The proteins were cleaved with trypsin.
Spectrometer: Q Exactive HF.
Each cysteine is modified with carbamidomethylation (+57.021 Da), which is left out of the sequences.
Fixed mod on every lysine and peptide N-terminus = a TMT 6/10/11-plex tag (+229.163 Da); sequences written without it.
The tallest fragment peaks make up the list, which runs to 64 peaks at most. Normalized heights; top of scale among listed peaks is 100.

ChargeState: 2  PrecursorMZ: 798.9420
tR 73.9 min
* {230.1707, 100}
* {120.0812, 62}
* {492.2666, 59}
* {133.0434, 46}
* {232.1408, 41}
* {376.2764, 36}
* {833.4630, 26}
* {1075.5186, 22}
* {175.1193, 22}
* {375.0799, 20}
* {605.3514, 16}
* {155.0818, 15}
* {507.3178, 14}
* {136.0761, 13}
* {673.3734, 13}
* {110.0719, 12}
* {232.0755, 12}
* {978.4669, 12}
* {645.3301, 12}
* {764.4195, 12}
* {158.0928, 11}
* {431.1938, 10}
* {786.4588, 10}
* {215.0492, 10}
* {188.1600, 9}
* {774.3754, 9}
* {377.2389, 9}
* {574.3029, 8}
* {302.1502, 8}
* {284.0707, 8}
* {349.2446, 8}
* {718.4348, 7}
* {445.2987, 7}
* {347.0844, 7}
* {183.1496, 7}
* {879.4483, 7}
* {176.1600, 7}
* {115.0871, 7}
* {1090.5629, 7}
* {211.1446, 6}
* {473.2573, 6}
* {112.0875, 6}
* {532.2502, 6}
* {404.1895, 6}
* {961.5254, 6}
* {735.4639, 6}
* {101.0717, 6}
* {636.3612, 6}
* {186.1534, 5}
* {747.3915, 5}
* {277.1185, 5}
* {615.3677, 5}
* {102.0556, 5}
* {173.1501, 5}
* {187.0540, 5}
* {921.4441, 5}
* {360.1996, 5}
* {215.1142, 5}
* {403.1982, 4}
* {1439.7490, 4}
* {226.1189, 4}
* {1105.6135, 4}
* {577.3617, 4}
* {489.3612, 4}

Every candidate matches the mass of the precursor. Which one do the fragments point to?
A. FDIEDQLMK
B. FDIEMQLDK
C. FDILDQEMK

Final answer: C, FDILDQEMK.

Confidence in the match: 0.99
Fragment matches:
- tag ion, 230.1707
- Imm-F, 120.0812
- b2, 492.2666
- y1, 376.2764
- b5, 833.4630
- b3, 605.3514
- y2, 507.3178
- y4, 764.4195
- b1, 377.2389
- a1, 349.2446
- b4, 718.4348
- y5, 879.4483
- b7, 1090.5629
- b6, 961.5254
- Imm-Q, 101.0717
- y3, 636.3612
- y4-NH3, 747.3915
- Imm-E, 102.0556
- y7, 1105.6135
- a3, 577.3617